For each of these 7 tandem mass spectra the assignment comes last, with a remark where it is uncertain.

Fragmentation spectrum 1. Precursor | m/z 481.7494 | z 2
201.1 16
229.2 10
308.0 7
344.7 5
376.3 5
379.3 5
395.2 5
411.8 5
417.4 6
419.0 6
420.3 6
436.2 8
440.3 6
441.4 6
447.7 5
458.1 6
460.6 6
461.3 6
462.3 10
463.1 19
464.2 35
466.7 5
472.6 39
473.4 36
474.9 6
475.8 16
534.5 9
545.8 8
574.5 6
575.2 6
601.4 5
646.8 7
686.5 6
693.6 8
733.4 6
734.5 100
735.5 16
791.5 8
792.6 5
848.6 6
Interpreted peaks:
461.3  y4
733.4  y7 +SAN
229.2  b2 +MP
201.1  a2
472.6  p-H2O++
Candidate sequences: {"MPSANASRK selected as M+1": "20%", "DISLSEYK(+8.01)": "5%"}
Different peptides fit this precursor.

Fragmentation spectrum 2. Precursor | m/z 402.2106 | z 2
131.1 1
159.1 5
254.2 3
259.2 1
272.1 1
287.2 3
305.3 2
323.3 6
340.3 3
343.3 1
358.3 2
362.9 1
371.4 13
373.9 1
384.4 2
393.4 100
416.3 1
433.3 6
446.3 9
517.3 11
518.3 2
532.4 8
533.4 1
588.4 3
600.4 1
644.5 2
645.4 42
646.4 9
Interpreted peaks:
446.3  y4
517.3  y5 +A
588.4  y6 +A
645.4  y7 +G
323.3  y7++
159.1  b2 +GT
287.2  b4 +GA
358.3  b5 +A
371.4  y3-H2O
340.3  b5-H2O
393.4  p-H2O++
518.3  y5 isotope
646.4  y7 isotope
Candidate sequences: {"GTGAAGSFK(+8.01)": "99%"}
Calculated monoisotopic mass: 802.4065 Da | Precursor error: +0.2 ppm | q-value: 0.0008 | Protein: Histone H1.1 (H1-1, P43275) | Location: 100-108

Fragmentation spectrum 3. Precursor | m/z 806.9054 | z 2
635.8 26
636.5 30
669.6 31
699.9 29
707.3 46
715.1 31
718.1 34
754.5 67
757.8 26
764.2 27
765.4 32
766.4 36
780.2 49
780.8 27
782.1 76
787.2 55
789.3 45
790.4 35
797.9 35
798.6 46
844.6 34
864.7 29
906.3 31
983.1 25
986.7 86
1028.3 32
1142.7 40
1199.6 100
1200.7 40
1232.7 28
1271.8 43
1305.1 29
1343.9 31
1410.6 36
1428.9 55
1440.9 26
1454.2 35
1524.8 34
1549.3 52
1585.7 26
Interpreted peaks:
636.5  y5
765.4  y6 +E
864.7  y7 +V
1142.7  y9 +YD
1199.6  y10 +G
635.8  y11++ +A
1428.9  b14
715.1  b14++
797.9  p-H2O++
1200.7  y10 isotope
Candidate sequences: {"SLAAAGYDVEK(+8.01)NNSR(+10.01)": "99%"}
Calculated monoisotopic mass: 1611.7972 Da | Precursor error: -0.6 ppm | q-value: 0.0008 | Protein: Histone H1.1 (H1-1, P43275) | Location: 67-81

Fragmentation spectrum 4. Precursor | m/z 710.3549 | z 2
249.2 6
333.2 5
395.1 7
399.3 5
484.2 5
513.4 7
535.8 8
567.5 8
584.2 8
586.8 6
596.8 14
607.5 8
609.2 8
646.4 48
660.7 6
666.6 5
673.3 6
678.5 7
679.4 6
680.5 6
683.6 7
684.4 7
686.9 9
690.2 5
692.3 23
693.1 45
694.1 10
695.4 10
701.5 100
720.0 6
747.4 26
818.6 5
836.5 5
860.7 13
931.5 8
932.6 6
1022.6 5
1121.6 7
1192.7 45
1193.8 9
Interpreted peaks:
513.4  y5
584.2  y6 +A
747.4  y7 +Y
860.7  y8 +L
931.5  y9 +A
1192.7  y11 +NM(+15.99)
596.8  y11++
673.3  b6
836.5  b7 +Y
1022.6  b9 +AD
1121.6  b10 +V
701.5  p-H2O++
932.6  y9 isotope
1193.8  y11 isotope
Candidate sequences: {"VQNM(+15.99)ALYADVSGK(+8.01)": "99%"}
Calculated monoisotopic mass: 1418.6955 Da | Precursor error: -0.2 ppm | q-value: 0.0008 | Protein: Translocon-associated protein subunit delta (Ssr4, Q62186) | Location: 60-72

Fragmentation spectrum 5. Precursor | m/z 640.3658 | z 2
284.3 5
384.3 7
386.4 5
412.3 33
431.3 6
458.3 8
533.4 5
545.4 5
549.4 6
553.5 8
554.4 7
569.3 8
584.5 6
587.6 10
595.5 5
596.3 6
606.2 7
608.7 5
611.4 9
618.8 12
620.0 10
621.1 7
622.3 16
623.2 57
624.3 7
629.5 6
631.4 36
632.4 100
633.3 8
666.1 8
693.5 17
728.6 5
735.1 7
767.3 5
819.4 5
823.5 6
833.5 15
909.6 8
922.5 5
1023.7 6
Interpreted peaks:
284.3  y2 +VR(+10.01)
412.3  y3 +Q
693.5  y6 +PAI
909.6  y8 +SE
458.3  b5
569.3  b6-H2O
631.4  p-H2O++
Candidate sequences: {"GSLLSEPAIQVR(+10.01)": "99%"}
Calculated monoisotopic mass: 1278.7171 Da | Precursor error: -0.1 ppm | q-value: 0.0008 | Protein: Kinesin family member 13B (Kif13b, A0A286YCV9) | Location: 731-742

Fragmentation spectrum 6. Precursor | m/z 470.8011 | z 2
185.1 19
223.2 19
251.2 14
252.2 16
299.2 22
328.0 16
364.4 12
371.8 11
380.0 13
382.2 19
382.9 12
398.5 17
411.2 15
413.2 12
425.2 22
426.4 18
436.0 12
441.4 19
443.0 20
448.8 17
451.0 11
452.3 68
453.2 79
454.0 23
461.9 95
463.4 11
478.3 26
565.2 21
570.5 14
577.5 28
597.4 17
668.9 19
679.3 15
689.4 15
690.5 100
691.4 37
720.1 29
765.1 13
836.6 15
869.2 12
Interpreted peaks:
252.2  y2 +PK(+8.01)
478.3  y4 +II
577.5  y5 +V
690.5  y6 +L
251.2  b2 +YS
364.4  b3 +L
463.4  b4 +V
689.4  b6 +II
223.2  a2
461.9  p-H2O++
691.4  y6 isotope
Candidate sequences: {"YSLVIIPK(+8.01)": "95%"}
Calculated monoisotopic mass: 939.5885 Da | Precursor error: -0.9 ppm | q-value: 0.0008 | Protein: Mitochondrial pyruvate carrier 2 (Mpc2, Q9D023) | Location: 85-92

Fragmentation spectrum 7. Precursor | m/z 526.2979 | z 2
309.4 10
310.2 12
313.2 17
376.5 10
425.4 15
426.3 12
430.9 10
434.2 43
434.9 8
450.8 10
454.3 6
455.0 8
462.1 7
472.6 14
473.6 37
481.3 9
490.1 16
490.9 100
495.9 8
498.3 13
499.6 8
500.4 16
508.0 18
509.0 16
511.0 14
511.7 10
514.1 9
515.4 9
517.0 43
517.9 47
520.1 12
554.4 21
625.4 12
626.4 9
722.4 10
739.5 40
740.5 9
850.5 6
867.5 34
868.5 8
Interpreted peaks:
426.3  y3 +LQR(+10.01)
554.4  y4 +Q
625.4  y5 +A
739.5  y6 +N
867.5  y7 +Q
434.2  y7++
490.9  y8++ +L
498.3  b5
481.3  b5-NH3
313.2  y2 or b3
722.4  b7-NH3 or y6-NH3
517.0  p-H2O++
740.5  y6 isotope
868.5  y7 isotope
Candidate sequences: {"ALQNAQLQR(+10.01)": "99%"}
Calculated monoisotopic mass: 1050.5810 Da | Precursor error: +0.3 ppm | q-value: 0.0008

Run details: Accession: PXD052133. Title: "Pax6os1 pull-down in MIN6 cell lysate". Species of origin: Mus musculus. Streptavidin-aptamer tagged RNA bait on streptavidin beads, incubated with SILAC MIN6 lysate (heavy: Pax6os1; light: Slc16a1 3' UTR control), biotin elution; Orbitrap Fusion LC-MS/MS. Recorded for this sample: strain: MIN6; material: cell lysate; treatment: RNA pull-down; bait: Pax6os1 (heavy) mixed with Slc16a1 3' UTR control (light). The proteins were cleaved with trypsin. Spectra were recorded on Orbitrap Fusion using CID fragmentation. Fragment masses are of low resolution, good to about 0.5 m/z.